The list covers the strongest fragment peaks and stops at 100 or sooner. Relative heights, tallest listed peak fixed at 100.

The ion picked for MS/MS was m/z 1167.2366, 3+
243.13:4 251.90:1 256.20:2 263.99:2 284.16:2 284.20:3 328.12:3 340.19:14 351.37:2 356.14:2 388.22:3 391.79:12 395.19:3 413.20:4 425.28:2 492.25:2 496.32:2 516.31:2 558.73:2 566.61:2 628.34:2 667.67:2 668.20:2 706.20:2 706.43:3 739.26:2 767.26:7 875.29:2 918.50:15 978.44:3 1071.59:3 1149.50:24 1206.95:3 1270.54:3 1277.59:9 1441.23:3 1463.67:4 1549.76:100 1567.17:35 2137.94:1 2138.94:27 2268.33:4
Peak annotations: 243.13 [b2]; 340.19 [int(PEL)]; 388.22 [y4]; 413.20 [b4-H2O]; 1149.50 [y11]; 1277.59 [y12]; 1463.67 [y13]; 2138.94 [y19]
Plausible peptides:
- LETSLFFAPELLPSEQFSWKPNFGGEC[Carbamidomethyl]PGSK [toss-up]
Neutral mass: 3498.688 Da

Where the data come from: Material from Schistosoma mansoni was analysed. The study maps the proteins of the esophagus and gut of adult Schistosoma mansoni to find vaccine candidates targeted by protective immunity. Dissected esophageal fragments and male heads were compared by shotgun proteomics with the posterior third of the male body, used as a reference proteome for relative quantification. Sample details: material: esophageal fragment; time: adult, 45 days after mouse infection. The peptides result from digestion with trypsin.